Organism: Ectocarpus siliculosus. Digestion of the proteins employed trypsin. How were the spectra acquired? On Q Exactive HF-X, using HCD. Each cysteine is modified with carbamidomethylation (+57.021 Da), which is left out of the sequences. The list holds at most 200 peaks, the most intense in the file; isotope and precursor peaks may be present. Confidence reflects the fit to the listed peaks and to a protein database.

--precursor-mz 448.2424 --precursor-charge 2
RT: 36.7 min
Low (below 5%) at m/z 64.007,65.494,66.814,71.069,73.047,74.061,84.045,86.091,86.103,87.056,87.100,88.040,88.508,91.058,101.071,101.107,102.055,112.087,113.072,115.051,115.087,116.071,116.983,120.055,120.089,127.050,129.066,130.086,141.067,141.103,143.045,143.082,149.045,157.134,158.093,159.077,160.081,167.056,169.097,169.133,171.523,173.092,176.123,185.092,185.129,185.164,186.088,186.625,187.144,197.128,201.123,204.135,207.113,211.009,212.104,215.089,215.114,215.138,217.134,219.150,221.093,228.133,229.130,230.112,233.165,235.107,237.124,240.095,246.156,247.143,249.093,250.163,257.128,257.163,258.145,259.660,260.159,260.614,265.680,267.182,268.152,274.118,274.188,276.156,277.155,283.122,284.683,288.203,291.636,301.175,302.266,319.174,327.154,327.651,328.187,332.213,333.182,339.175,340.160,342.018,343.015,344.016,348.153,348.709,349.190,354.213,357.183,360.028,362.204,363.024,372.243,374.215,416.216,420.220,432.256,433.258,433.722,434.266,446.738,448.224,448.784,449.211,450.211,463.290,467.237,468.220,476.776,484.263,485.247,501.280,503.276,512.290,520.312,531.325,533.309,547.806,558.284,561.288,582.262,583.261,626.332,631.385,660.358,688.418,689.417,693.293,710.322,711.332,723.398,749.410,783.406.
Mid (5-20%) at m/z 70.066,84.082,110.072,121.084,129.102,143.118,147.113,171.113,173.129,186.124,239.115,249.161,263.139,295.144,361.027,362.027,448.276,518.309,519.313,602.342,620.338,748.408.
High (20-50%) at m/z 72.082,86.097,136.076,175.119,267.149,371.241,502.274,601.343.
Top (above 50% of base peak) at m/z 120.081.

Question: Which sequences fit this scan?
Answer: FFVQQAR
Conf.: very strong
Could also be: n/a

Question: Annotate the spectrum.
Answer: {"175.119": "y1", "246.156": "y2", "374.215": "y3", "502.274": "y4", "601.343": "y5", "301.175": "y5++", "748.408": "y6", "295.144": "b2", "158.093": "y1-NH3", "229.130": "y2-NH3", "484.263": "y4-H2O", "485.247": "y4-NH3", "267.149": "a2", "219.150": "int(FV-CO)", "228.133": "int(VQ)", "247.143": "int(FV)", "72.082": "imm. V", "84.045": "imm. Q-NH3", "101.071": "imm. Q", "112.087": "imm. R-NH3", "120.081": "imm. F", "121.084": "imm. F isotope", "176.123": "y1 isotope", "268.152": "a2 isotope", "503.276": "y4 isotope", "602.342": "y5 isotope", "749.410": "y6 isotope"}
Apparently also in the isolation window: THTQNAGIFPVR, 3+, precursor 447.57. Ions: b2 239.115, y2 274.188, b3 340.160, y3 371.241, b4 468.220, y4 518.309, b5 582.262, y6 688.418, b7 710.322